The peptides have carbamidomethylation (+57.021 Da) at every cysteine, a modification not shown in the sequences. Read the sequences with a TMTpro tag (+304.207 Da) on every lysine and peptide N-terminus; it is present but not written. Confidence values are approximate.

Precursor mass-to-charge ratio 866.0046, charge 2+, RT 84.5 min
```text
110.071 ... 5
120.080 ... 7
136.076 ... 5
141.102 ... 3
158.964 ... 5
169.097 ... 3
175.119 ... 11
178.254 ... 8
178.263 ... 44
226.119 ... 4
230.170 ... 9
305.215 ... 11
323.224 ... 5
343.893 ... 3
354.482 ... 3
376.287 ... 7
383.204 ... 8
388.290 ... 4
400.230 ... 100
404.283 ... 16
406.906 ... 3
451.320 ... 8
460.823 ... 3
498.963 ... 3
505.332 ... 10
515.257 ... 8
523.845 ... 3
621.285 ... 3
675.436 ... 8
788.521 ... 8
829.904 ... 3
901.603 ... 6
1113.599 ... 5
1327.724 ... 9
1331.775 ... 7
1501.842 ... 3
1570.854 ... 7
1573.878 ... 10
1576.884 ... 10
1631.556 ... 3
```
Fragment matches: {"y(1) +R": 175.12, "y(3) +PQ": 400.23, "y(4) +D": 515.26, "y(10)": 1113.60, "y(12) +TI": 1327.72, "b(1) +V": 404.28, "b(2) +T": 505.33, "b(4) +IG": 675.44, "b(5) +L": 788.52, "b(6) +L": 901.60, "b(10)": 1331.78, "y(3)-NH3": 383.20, "a(1)": 376.29, "internal PQ": 226.12, "cleaved tag": 305.22}
Peptide: VTIGLLSLDDPQR - confident, 99%
Modified residues: only the fixed ones
Monoisotopic mass: 1729.9899 Da
Precursor error: +2.7 ppm
Intensity explained: 57%
Bonds covered: 9 of 12
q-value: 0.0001
Species: Mus musculus
Observed mass: 1729.995 Da
Order not fixed by the main ion series: S7-D9, P11-Q12

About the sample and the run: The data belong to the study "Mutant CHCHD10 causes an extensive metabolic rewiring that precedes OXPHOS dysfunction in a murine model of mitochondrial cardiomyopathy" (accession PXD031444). The sample derives from Mus musculus. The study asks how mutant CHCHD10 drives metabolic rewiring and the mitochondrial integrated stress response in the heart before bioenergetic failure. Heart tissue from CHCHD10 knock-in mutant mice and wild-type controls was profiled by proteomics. The sample: material: heart. The proteins had been digested by trypsin. Mass spectrometer Orbitrap Fusion Lumos, fragmentation HCD.